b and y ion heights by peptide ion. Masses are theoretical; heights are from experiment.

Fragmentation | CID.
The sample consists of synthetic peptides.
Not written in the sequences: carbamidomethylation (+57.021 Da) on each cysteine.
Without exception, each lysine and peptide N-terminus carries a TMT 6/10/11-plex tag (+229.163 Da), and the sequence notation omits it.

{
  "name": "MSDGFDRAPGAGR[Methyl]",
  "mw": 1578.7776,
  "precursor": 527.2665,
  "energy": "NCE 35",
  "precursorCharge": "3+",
  "data": [[189.135, 3, "y1"], [236.137, 3, "y5++"], [349.706, 40, "y7++"], [361.211, 4, "b1"], [374.215, 4, "y4"], [407.220, 2, "y8++"], [448.243, 3, "b2"], [471.267, 23, "y5"], [480.754, 2, "y9++"], [509.265, 100, "y10++"], [519.747, 11, "b7++"], [542.305, 13, "y6"], [555.266, 4, "b8++"], [563.270, 59, "b3"], [566.778, 2, "y11++"], [610.294, 5, "y12++"], [620.291, 6, "b4"], [632.303, 1, "b10++"], [667.822, 9, "b11++"], [696.332, 16, "b12++"], [698.406, 1, "y7"], [767.360, 5, "b5"], [882.386, 13, "b6"]]
}

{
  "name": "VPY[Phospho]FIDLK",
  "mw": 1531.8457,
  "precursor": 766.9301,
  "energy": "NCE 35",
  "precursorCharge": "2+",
  "data": [[329.239, 47, "b1"], [376.276, 8, "y1"], [489.360, 38, "y2"], [554.288, 1, "y6++"], [602.814, 16, "y7++"], [604.387, 6, "y3"], [669.321, 1, "b3"], [717.471, 22, "y4"], [816.389, 1, "b4"], [864.539, 3, "y5"], [929.474, 2, "b5"], [1044.500, 24, "b6"], [1107.569, 8, "y6"], [1157.584, 4, "b7"], [1204.622, 100, "y7"]]
}

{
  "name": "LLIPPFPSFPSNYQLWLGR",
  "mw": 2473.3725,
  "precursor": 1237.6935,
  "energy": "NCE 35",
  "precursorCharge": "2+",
  "data": [[456.338, 27, "b2"], [531.304, 1, "y4"], [568.796, 4, "y9++"], [569.422, 52, "b3"], [782.899, 1, "y13++"], [904.960, 1, "y15++"], [910.596, 4, "b6"], [953.486, 76, "y16++"], [1010.028, 2, "y17++"], [1380.706, 2, "y11"], [1564.791, 15, "y13"], [1711.859, 3, "y14"], [1808.912, 6, "y15"], [1905.965, 100, "y16"]]
}